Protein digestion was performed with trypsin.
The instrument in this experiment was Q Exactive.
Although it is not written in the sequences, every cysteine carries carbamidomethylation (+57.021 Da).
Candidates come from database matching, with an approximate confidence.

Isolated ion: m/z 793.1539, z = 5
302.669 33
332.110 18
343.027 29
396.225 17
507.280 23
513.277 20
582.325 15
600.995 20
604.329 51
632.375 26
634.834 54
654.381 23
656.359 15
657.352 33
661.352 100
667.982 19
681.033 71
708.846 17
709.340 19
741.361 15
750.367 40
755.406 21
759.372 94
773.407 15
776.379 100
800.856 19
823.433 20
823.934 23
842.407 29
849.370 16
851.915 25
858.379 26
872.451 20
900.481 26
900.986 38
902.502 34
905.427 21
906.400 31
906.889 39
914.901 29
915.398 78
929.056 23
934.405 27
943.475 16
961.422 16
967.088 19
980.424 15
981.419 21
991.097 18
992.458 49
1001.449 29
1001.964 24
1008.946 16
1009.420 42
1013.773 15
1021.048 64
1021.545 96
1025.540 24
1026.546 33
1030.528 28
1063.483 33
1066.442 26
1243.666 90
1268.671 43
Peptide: VIEKDASEASKEETPSENGMNN[Deamidated]GDHEVASEDGPSSVSK
Match probability: 0.45
Other possibilities: VIEKDASEASKEETPSEN[Deamidated]GMNNGDHEVASEDGPSSVSK (confidence 0.40); anything else (confidence 0.15)
Labelled peaks for the first candidate: 776.379 is y8; 661.352 is y7; 759.372 is b14++; 915.398 is y18++; 604.329 is y6; 992.458 is y10; 1009.420 is y20++; 750.367 is b14-H2O++; 906.889 is y18-NH3++; 302.669 is y6++; 1063.483 is y11; 906.400 is y18-H2O++; 842.407 is b16-H2O++; 1001.449 is b19++; 1066.442 is y21++; 858.379 is y17++; 507.280 is y5; 905.427 is y9; 872.451 is b8; 667.982 is b19+++; 800.856 is y16++; 967.088 is b27+++; 332.110 is internal-SED; 708.846 is b13++; 849.370 is y25+++; 943.475 is b9; 656.359 is b6